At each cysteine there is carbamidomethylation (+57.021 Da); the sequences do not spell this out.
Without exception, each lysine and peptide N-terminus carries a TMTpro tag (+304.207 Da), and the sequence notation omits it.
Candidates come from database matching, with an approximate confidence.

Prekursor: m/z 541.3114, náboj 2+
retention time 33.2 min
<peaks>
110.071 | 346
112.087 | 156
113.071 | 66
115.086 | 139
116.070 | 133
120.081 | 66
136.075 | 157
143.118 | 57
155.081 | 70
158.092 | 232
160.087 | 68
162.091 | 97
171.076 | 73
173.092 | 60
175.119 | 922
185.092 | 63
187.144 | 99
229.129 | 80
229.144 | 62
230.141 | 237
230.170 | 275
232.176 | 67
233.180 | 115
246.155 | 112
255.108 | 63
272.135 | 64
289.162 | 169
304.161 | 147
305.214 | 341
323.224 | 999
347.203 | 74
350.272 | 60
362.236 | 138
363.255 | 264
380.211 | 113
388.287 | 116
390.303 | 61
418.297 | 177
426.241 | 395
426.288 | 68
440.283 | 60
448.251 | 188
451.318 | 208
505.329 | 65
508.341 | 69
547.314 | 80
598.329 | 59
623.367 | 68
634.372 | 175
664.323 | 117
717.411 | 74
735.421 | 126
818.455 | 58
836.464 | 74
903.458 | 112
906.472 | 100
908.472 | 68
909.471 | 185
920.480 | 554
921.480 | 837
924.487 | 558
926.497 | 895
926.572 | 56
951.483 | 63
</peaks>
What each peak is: 175.119 (y1 +R) | 246.155 (y2 +A) | 347.203 (y3 +T) | 448.251 (y4 +T) | 664.323 (y6 +SE) | 418.297 (b1 +I) | 505.329 (b2 +S) | 634.372 (b3 +E) | 735.421 (b4 +T) | 836.464 (b5 +T) | 158.092 (y1-NH3) | 229.129 (y2-NH3) | 717.411 (b4-H2O) | 818.455 (b5-H2O) | 390.303 (a1) | 112.087 (imm R-NH3) | 305.214 (tag ion)
Rank 1: ISETTAR
Confidence in the match: 0.99
Also possible: none close
Elemental formula: C39[13C]7H81N11[15N]2O16
Calculated mass: 1080.6100 Da
Mass error: -1.6 ppm
Explained intensity: 26%
Cleavages seen: 6 of 6
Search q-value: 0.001
From protein: ATP-dependent 6-phosphofructokinase, liver type (PFKL, P17858)
Protein positions: 145-151
Precursor neutral mass: 1080.608 Da

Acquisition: Sample origin: Homo sapiens. Peptides were generated by digestion with trypsin. Spectra were recorded on Orbitrap Exploris 480 using HCD fragmentation.